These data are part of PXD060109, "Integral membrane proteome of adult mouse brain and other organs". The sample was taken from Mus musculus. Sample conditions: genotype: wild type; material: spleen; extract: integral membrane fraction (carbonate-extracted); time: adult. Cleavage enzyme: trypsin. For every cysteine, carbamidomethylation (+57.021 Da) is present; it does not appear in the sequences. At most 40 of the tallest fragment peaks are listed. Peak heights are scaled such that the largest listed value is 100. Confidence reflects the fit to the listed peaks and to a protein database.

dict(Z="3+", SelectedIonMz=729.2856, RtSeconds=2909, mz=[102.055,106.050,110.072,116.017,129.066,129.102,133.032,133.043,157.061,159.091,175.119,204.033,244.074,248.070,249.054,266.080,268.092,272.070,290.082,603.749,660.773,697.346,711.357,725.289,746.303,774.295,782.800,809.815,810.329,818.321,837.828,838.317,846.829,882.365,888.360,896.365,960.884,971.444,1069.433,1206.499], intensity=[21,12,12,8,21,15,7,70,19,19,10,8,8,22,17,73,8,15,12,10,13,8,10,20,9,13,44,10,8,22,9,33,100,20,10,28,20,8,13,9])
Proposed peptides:
#1 NSWGNHNCVHNEDAGVECS (99%)
Monoisotopic mass: 2184.8338 Da
Error: +0.6 ppm
Bond coverage: 11 of 18
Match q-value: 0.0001
Protein's organism: Mus musculus
Neutral mass: 2184.835 Da
Annotation: 102.055 imm E, 106.050 y1+, 110.072 imm H, 129.066 internal AG, 133.043 imm C(cam), 159.091 imm W, 248.070 y2-H2O+, 266.080 y2+, 272.070 internal EC-H2O, 290.082 internal EC, 603.749 b10++, 660.773 b11++, 725.289 b12++, 774.295 b13-NH3++, 782.800 b13++, 809.815 b14-NH3++, 810.329 b7+, 818.321 b14++, 837.828 b15-H2O++, 838.317 b15-NH3++, 846.829 b15++, 896.365 b16++, 960.884 b17++, 1069.433 b9+, 1206.499 b10+